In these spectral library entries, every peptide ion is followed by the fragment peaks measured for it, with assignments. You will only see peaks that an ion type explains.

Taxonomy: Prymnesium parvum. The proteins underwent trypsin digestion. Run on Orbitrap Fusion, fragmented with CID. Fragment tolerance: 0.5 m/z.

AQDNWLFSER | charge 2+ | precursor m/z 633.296
m/z = 183.12 | h = 48 | annotation = b2-NH3
m/z = 200.18 | h = 146 | annotation = b2
m/z = 298.13 | h = 28 | annotation = b3-NH3
m/z = 304.20 | h = 84 | annotation = y2
m/z = 315.14 | h = 97 | annotation = b3
m/z = 391.24 | h = 752 | annotation = y3
m/z = 412.17 | h = 33 | annotation = b4-NH3
m/z = 429.19 | h = 92 | annotation = b4
m/z = 520.23 | h = 33 | annotation = y4-H2O
m/z = 538.31 | h = 1000 | annotation = y4
m/z = 587.30 | h = 54 | annotation = a5
m/z = 597.78 | h = 102 | annotation = y9++
m/z = 598.27 | h = 254 | annotation = b5-NH3
m/z = 615.29 | h = 350 | annotation = b5
m/z = 624.31 | h = 254 | annotation = prec-H2O++
m/z = 651.39 | h = 810 | annotation = y5
m/z = 711.36 | h = 296 | annotation = b6-NH3
m/z = 728.35 | h = 243 | annotation = b6
m/z = 837.48 | h = 271 | annotation = y6
m/z = 857.56 | h = 25 | annotation = b7-H2O
m/z = 858.40 | h = 221 | annotation = b7-NH3
m/z = 875.39 | h = 173 | annotation = b7
m/z = 945.45 | h = 38 | annotation = b8-NH3
m/z = 951.49 | h = 234 | annotation = y7
m/z = 962.47 | h = 29 | annotation = b8
m/z = 1049.51 | h = 40 | annotation = y8-NH3
m/z = 1066.55 | h = 918 | annotation = y8
m/z = 1074.44 | h = 24 | annotation = b9-NH3
m/z = 1091.46 | h = 36 | annotation = b9
Match confidence: 0.99

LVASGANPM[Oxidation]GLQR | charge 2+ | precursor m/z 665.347
m/z = 303.28 | h = 132 | annotation = y2
m/z = 400.21 | h = 77 | annotation = a5
m/z = 473.27 | h = 168 | annotation = y4
m/z = 481.28 | h = 140 | annotation = b6-H2O
m/z = 499.27 | h = 217 | annotation = b6
m/z = 500.22 | h = 86 | annotation = b6 iso1
m/z = 523.80 | h = 229 | annotation = y10++
m/z = 559.30 | h = 510 | annotation = y11++
m/z = 585.42 | h = 84 | annotation = a7
m/z = 596.28 | h = 326 | annotation = b7-NH3
m/z = 613.30 | h = 389 | annotation = b7
m/z = 620.27 | h = 106 | annotation = y5
m/z = 656.34 | h = 708 | annotation = prec-H2O++
m/z = 717.42 | h = 1000 | annotation = y6
m/z = 831.50 | h = 550 | annotation = y7
m/z = 896.48 | h = 94 | annotation = b10-H2O
m/z = 902.48 | h = 161 | annotation = y8
m/z = 942.38 | h = 88 | annotation = y9-NH3
m/z = 959.54 | h = 252 | annotation = y9
m/z = 1046.55 | h = 221 | annotation = y10
m/z = 1117.69 | h = 136 | annotation = y11
Match confidence: 0.99

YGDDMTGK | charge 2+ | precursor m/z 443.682
m/z = 129.16 | h = 130 | annotation = y1-H2O
m/z = 147.14 | h = 93 | annotation = y1
m/z = 193.09 | h = 174 | annotation = a2
m/z = 204.12 | h = 162 | annotation = y2
m/z = 221.08 | h = 492 | annotation = b2
m/z = 287.20 | h = 208 | annotation = y3-H2O
m/z = 305.19 | h = 156 | annotation = y3
m/z = 336.12 | h = 258 | annotation = b3
m/z = 434.69 | h = 362 | annotation = prec-H2O++
m/z = 451.11 | h = 129 | annotation = b4
m/z = 452.14 | h = 31 | annotation = b4 iso1
m/z = 551.25 | h = 251 | annotation = y5
m/z = 582.22 | h = 47 | annotation = b5
m/z = 666.27 | h = 789 | annotation = y6
m/z = 723.36 | h = 1000 | annotation = y7
m/z = 724.32 | h = 394 | annotation = y7 iso1
Match confidence: 0.99

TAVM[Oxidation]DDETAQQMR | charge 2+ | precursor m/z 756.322
m/z = 434.08 | h = 449 | annotation = y3
m/z = 562.22 | h = 198 | annotation = y4
m/z = 633.42 | h = 336 | annotation = y5
m/z = 634.30 | h = 152 | annotation = y5 iso1
m/z = 649.22 | h = 158 | annotation = b6
m/z = 734.31 | h = 644 | annotation = y6
m/z = 747.35 | h = 1000 | annotation = prec-H2O++
m/z = 778.34 | h = 269 | annotation = b7
m/z = 863.33 | h = 202 | annotation = y7
m/z = 879.43 | h = 152 | annotation = b8
m/z = 1078.45 | h = 196 | annotation = b10
m/z = 1093.46 | h = 674 | annotation = y9
m/z = 1240.48 | h = 301 | annotation = y10
m/z = 1337.36 | h = 131 | annotation = b12
Match confidence: 0.99

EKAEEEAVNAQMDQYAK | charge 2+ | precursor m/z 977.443
m/z = 441.26 | h = 245 | annotation = b4-NH3
m/z = 491.25 | h = 143 | annotation = y4-H2O
m/z = 624.29 | h = 170 | annotation = y5
m/z = 716.29 | h = 265 | annotation = b6
m/z = 813.33 | h = 297 | annotation = y14++
m/z = 886.48 | h = 220 | annotation = b8
m/z = 954.32 | h = 849 | annotation = y8
m/z = 968.48 | h = 638 | annotation = prec-H2O++
m/z = 1068.63 | h = 1000 | annotation = y9
m/z = 1167.57 | h = 349 | annotation = y10
m/z = 1367.51 | h = 188 | annotation = y12
m/z = 1445.65 | h = 183 | annotation = b13
m/z = 1496.64 | h = 204 | annotation = y13
m/z = 1696.77 | h = 174 | annotation = y15
Match confidence: 0.99